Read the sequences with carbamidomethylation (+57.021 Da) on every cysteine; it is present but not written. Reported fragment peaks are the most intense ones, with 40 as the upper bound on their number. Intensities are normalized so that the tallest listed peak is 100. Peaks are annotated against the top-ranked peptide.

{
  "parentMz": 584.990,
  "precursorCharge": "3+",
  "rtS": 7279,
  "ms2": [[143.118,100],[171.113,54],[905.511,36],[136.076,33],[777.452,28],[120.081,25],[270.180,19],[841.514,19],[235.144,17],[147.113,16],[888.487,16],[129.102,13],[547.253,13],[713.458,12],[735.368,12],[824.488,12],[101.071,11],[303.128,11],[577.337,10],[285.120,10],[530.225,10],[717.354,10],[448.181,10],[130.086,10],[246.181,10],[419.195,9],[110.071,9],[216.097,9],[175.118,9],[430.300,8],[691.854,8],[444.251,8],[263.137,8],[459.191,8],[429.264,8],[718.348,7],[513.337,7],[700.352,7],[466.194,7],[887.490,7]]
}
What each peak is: [(147.113, "y1 +K"), (246.181, "y2 +V"), (430.300, "y4 +AI"), (577.337, "y5 +M[+15.9949]"), (777.452, "y7 +SI"), (905.511, "y8 +Q"), (171.113, "b2 +AV"), (270.180, "b3 +V"), (735.368, "b7"), (129.102, "y1-H2O"), (130.086, "y1-NH3"), (513.337, "y5-CH4SO"), (713.458, "y7-CH4SO"), (841.514, "y8-CH4SO"), (888.487, "y8-NH3"), (444.251, "y8-H2O++"), (717.354, "b7-H2O"), (143.118, "a2"), (216.097, "int(NT)"), (235.144, "int(VY-CO)"), (263.137, "int(VY)"), (285.120, "int(SNT-H2O)"), (303.128, "int(SNT)"), (419.195, "int(SIM[+15.9949]A)"), (466.194, "int(YSNT)"), (101.071, "imm Q"), (136.076, "imm Y")]
Putative peptide: AVVYSNTIQSIM[+15.9949]AIVK
Confidence: 0.99
Not ruled out: none
Mods: oxidation on M12; Theoretical neutral mass: 1751.9492 Da; Backbone bonds with an ion: 9 of 15; Protein's organism: Mus musculus; Observed mass: 1751.948 Da; Residues the ladder does not order: A1-V2, Y4-T7, S10-I11, A13-I14

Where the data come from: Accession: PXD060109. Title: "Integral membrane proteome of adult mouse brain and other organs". Sampled organism(s): Mus musculus. Protein digestion was performed with trypsin.